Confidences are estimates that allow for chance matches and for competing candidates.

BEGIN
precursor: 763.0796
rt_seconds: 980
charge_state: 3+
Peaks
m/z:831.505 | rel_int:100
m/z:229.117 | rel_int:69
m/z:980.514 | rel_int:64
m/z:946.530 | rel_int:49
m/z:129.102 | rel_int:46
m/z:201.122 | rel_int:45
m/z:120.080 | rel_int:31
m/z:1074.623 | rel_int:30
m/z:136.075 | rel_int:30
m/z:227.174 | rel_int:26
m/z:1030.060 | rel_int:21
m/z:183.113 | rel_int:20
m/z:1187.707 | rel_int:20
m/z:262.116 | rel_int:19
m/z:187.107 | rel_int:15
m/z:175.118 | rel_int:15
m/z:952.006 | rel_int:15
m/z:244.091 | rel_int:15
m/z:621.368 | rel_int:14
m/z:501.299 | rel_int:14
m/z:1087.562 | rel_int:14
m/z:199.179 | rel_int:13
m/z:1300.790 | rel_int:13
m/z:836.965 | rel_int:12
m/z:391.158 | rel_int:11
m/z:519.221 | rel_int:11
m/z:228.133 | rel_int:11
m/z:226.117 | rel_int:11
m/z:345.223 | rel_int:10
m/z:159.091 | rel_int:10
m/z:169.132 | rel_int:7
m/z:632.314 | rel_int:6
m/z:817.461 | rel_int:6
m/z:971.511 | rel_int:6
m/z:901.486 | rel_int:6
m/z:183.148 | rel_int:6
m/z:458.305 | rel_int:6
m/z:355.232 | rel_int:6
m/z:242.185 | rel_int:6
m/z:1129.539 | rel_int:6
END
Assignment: LDVGTENEELLKDPLYIGLR
How sure: high
Modified residues: none
Elemental formula: C102H167N25O34
Theoretical neutral mass: 2286.2107 Da
Mass error: +2.7 ppm
Intensity explained: 72%
Backbone bonds with an ion: 15 of 19
Source protein: NADP-dependent malic enzyme (ME1, P48163)
Protein's organism: Homo sapiens
Residues the ladder does not order: N7-E9, P14-L15, G18-L19
Assigned peaks: 136.075 immonium Y | 175.118 y1 | 199.179 int(LL-CO) | 201.122 a2 | 227.174 int(LL) | 229.117 b2 | 242.185 int(LK) | 244.091 int(EN) | 345.223 y3 | 458.305 y4 | 621.368 y5 | 831.505 y7 | 836.965 y14^2 | 901.486 y15^2 | 946.530 y8 | 952.006 y16^2 | 971.511 y17-H2O^2 | 980.514 y17^2 | 1030.060 y18^2 | 1074.623 y9 | 1087.562 y19^2 | 1187.707 y10 | 1300.790 y11

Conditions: The material is from Homo sapiens. Frag. method: HCD.